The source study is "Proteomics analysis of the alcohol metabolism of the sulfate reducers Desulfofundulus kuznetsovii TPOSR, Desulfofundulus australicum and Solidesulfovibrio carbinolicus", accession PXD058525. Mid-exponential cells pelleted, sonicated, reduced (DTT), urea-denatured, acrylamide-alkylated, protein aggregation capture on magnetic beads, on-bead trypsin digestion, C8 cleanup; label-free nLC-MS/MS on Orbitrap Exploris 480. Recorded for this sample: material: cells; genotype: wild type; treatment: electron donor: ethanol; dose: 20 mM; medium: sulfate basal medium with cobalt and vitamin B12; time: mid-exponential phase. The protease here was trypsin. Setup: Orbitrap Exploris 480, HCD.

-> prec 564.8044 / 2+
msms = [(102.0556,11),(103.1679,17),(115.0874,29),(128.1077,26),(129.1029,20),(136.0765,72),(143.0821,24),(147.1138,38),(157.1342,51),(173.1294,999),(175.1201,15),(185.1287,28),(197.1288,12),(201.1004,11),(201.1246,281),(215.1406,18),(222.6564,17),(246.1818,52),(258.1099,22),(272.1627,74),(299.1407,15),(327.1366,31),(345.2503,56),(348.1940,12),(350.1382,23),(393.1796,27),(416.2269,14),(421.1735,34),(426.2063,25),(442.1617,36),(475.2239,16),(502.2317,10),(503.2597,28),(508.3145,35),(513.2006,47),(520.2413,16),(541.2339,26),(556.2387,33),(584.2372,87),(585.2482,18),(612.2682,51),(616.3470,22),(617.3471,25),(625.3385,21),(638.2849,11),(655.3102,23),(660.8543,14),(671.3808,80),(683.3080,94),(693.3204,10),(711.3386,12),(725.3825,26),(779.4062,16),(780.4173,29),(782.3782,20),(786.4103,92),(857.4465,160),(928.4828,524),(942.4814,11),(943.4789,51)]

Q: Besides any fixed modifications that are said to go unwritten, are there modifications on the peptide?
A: None to report.

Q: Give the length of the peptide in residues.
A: A total of 10 residues.

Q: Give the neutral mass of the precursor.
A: In daltons, 1127.594, from (m/z − 1.00728) × 2.

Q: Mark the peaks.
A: y1 +K 147.1138, y2 +V 246.1818, y3 +V 345.2503, y4 +Y 508.3145, y5 +Y 671.3808, y6 +D 786.4103, y7 +A 857.4465, y8 +A 928.4828, b2 +SI 201.1246, b3 +A 272.1627, y1-H2O 129.1029, a2 173.1294, internal AA-CO 115.0874, internal AA 143.0821, internal AAD 258.1099, internal YY-CO 299.1407, internal YY 327.1366, internal ADY 350.1382, internal AADY 421.1735, internal YYV 426.2063, internal DYY 442.1617, internal ADYY 513.2006, internal DYYV 541.2339, immonium Y 136.0765

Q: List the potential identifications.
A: SIAADYYVVK, probability 99%
Probable second peptide in the scan: AIYYLSGPSR [z=2] - y1 175.1201, b2 185.1287, b3 348.1940, y4 416.2269, y5 503.2597, y6 616.3470, y7 779.4062